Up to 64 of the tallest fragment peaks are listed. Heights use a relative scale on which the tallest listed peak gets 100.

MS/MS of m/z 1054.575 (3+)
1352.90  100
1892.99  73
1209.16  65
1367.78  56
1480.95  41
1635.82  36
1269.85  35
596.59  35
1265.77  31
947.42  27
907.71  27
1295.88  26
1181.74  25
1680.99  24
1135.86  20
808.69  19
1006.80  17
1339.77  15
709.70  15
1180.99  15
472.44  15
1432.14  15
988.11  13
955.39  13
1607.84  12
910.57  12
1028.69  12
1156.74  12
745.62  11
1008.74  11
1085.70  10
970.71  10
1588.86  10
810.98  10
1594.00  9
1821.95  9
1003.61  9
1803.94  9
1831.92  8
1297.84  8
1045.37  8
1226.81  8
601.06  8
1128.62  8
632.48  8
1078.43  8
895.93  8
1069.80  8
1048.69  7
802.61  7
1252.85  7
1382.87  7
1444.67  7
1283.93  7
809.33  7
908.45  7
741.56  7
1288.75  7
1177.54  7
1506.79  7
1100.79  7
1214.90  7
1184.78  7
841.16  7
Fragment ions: 596.59 (y6); 709.70 (y7); 808.69 (y8); 907.71 (y9); 1006.80 (y10); 1135.86 (y11); 1295.88 (y12); 1352.90 (y13); 1480.95 (y14); 1594.00 (y15); 1680.99 (y16); 841.16 (y16 2+); 1892.99 (y18); 947.42 (y18 2+); 1003.61 (y19 2+); 1180.99 (y22 2+); 1209.16 (y23 2+); 1265.77 (y24 2+); 1432.14 (y27 2+); 988.11 (y28 3+); 632.48 (b6); 745.62 (b7); 802.61 (b8); 1028.69 (b10); 1156.74 (b11); 1269.85 (b12); 1283.93 (b24 2+); 1252.85 (b12-NH3); 1069.80 (b20-H2O 2+); 1367.78 (y26 2+ or b26 2+); 1048.69 (p-H2O 3+)
Ranking:
- AEVKGFLGPEQLPDSLKGC[Carbamidomethyl]EVVVIPAGVPR (very strong, 99%)
Elemental formula: C142H233N37O42S
Matched intensity: 69%
Backbone bonds with an ion: 19 of 29
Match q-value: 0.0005
Observed mass: 3160.703 Da
Order not fixed by the main ion series: A1-E2, K4-F6, P9-E10, P13-D14, P25-R30

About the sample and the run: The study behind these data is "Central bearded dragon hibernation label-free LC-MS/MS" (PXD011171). Taxonomy: Pogona vitticeps. Proteolytic enzyme: trypsin. Acquisition instrument: Orbitrap Fusion Lumos. Expect fragment mass errors of up to 0.5 m/z.